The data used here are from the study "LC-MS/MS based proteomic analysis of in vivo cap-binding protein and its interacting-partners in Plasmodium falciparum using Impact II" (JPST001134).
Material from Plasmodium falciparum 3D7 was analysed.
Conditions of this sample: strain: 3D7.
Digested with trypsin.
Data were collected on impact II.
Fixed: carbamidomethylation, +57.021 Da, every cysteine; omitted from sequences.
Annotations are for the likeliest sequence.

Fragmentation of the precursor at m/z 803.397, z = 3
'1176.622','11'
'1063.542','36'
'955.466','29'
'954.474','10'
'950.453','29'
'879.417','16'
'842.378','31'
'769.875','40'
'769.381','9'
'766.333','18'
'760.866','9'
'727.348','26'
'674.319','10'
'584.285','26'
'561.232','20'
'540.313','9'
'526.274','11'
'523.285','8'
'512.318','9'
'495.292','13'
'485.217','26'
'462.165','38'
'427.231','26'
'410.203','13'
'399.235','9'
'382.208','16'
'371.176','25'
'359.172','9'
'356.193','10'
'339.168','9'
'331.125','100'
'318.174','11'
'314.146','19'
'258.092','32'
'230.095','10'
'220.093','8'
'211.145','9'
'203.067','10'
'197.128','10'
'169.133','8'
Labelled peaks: {"y3": 318.174, "y5": 526.274, "y8": 727.348, "y9": 842.378, "y10": 955.466, "y15²⁺": 769.875, "b2": 203.067, "b3": 331.125, "b4": 462.165, "b5": 561.232, "b6": 674.319, "y15-H2O²⁺": 760.866, "int(PV-CO)": 169.133, "int(PV)": 197.128, "int(LP)": 211.145, "int(PC-CO)": 230.095, "int(PC)": 258.092, "int(PCL)": 371.176, "int(PCLN)": 485.217, "int(PCLNV)": 584.285}
Leading candidate: SDQMVLPVPCLNVIN(deam)GGSHAGNK
Conf.: 0.98
Formula: C101H166N30O34S2; Theoretical neutral mass: 2407.1624 Da; Protein's organism: Plasmodium falciparum; Neutral mass: 2407.169 Da; Residues the ladder does not order: S1-D2, P7-V8, P9-V13, G16-S18, H19-A20, G21-K23